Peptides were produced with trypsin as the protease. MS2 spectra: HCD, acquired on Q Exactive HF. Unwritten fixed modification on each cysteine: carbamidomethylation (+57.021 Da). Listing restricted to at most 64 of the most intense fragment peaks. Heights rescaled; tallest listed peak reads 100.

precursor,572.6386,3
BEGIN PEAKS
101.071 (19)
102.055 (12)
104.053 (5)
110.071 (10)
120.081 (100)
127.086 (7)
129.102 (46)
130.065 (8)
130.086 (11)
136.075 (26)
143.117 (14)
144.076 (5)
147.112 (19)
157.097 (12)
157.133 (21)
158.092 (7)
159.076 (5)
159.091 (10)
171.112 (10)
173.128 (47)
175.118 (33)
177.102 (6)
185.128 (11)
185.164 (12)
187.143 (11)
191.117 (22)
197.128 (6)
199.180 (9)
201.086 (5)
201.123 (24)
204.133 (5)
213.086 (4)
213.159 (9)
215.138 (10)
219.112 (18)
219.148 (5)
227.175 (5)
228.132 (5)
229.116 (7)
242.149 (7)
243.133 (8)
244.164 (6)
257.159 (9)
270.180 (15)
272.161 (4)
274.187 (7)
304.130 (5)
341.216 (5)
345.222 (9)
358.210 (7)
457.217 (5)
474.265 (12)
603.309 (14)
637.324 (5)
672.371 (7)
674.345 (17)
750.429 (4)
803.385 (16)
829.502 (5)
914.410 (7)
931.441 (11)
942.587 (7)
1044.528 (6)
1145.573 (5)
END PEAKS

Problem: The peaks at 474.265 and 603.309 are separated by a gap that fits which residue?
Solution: Between the peaks lies a gap of 129.044, matching glutamate (E), for which the residue mass is 129.043.

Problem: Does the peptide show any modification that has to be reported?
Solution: No, none to report.

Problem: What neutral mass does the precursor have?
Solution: The m/z less the proton mass (1.00728), all multiplied by 3, is 1714.894 Da.

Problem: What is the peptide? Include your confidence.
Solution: GVIVAMTLQEAEEAVR
Confidence: confident, 99%

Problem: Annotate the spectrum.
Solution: 101.07 is imm. Q; 102.06 is imm. E; 104.05 is imm. M; 129.10 is a2; 157.10 is b2; 158.09 is y1-NH3; 175.12 is y1; 257.16 is y2-NH3; 270.18 is b3; 274.19 is y2; 304.13 is int(AMT); 345.22 is y3; 457.22 is y8-H2O²⁺; 474.27 is y4; 603.31 is y5; 672.37 is b7; 674.35 is y6; 803.39 is y7; 914.41 is y8-NH3; 931.44 is y8; 1044.53 is y9; 1145.57 is y10

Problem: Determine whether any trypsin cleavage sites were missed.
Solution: There are none.

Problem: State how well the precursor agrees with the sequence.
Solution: The error is +0.9 ppm, given a calculated m/z of 572.6381.

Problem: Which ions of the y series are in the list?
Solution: y1, y2, y3, y4, y5, y6, y7, y8, y9 and y10.

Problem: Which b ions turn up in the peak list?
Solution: b2, b3 and b7.